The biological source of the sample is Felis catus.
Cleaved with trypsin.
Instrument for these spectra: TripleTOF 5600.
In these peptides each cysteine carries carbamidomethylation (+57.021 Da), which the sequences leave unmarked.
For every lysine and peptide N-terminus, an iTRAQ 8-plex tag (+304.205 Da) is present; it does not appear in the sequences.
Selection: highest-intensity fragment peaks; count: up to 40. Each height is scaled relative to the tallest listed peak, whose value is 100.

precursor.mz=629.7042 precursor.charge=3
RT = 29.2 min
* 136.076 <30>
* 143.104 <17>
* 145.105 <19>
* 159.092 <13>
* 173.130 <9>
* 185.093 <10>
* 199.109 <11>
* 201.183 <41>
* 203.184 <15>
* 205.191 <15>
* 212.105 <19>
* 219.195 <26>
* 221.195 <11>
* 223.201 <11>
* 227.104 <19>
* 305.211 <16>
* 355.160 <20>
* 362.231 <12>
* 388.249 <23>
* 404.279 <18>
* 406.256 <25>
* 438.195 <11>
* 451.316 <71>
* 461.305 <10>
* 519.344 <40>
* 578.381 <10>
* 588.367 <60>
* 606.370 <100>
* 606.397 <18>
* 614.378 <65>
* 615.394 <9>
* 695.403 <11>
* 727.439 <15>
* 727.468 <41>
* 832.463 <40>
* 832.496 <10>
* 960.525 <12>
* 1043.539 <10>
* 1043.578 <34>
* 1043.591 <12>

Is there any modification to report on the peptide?
Modifications to report: none.

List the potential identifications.
TLSPEQTVLYK - 0.99

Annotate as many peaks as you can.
[(136.076, "imm(Y)"), (185.093, "internal SP"), (305.211, "intact tag"), (355.160, "internal PEQ"), (406.256, "b(1)"), (451.316, "y(1)"), (519.344, "b(2)"), (578.381, "a(3)"), (588.367, "b(3)-H2O"), (606.370, "b(3)"), (614.378, "y(2)"), (727.468, "y(3)"), (832.463, "b(5)"), (960.525, "b(6)"), (1043.578, "b(7)-H2O")]

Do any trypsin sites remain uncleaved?
None.